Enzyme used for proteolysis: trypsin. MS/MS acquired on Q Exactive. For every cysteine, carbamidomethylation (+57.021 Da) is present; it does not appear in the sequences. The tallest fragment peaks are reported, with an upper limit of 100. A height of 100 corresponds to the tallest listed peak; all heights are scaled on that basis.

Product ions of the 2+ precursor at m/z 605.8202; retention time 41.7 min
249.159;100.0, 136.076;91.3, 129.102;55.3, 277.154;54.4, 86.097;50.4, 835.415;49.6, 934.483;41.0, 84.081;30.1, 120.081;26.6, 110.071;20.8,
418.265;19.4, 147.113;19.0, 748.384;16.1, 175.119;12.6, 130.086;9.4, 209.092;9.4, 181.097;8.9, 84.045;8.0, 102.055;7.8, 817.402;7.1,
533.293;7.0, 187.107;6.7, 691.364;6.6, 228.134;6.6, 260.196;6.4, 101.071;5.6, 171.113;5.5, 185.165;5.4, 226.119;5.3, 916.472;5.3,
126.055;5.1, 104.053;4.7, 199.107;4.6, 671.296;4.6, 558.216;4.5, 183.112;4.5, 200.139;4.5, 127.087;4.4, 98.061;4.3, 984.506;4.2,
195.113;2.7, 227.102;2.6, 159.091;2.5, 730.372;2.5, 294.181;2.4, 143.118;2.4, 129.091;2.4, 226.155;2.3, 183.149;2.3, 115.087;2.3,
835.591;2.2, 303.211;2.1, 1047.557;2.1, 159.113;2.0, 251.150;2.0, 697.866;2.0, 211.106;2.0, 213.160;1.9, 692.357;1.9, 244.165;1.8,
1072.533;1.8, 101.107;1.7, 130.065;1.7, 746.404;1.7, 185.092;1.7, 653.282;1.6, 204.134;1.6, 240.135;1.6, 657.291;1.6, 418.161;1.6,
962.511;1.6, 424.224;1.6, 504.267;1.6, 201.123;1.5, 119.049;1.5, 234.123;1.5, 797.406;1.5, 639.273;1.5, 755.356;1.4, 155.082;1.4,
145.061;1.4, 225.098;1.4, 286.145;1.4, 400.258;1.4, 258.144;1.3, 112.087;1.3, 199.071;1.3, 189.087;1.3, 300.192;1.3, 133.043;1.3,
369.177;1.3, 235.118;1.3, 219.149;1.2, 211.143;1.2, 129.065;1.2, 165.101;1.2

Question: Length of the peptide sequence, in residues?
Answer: Peptide length = 12 residues.

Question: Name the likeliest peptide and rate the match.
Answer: YLVSGSADGTLK
Confidence: secure, 99%

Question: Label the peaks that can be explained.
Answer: immonium K-NH3 at 84.081 | immonium L/I at 86.097 | immonium K at 101.107 | y1-H2O at 129.102 | y1-NH3 at 130.086 | immonium Y at 136.076 | internal SG at 145.061 | y1 at 147.113 | internal VS-CO at 159.113 | internal LV-CO at 185.165 | internal VS at 187.107 | internal LV at 213.160 | a2 at 249.159 | y2 at 260.196 | b2 at 277.154 | internal LVS at 300.192 | y4-H2O at 400.258 | y4 at 418.265 | y5 at 533.293 | y7 at 691.364 | y8-H2O at 730.372 | y8 at 748.384 | y9-H2O at 817.402 | y9 at 835.415 | y10-H2O at 916.472 | y10 at 934.483

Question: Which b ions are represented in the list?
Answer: b2.

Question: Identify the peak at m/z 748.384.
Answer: The ion at m/z 748.384 is y8, corresponding to the last 8 residues (GSADGTLK), charge 1+.

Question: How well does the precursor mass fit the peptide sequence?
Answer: Referenced to the computed m/z of 605.8193, the error is +1.4 ppm.

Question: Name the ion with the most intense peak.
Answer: That's a2 at m/z 249.159, in other words the first 2 residues (YL), charge 1+, minus CO.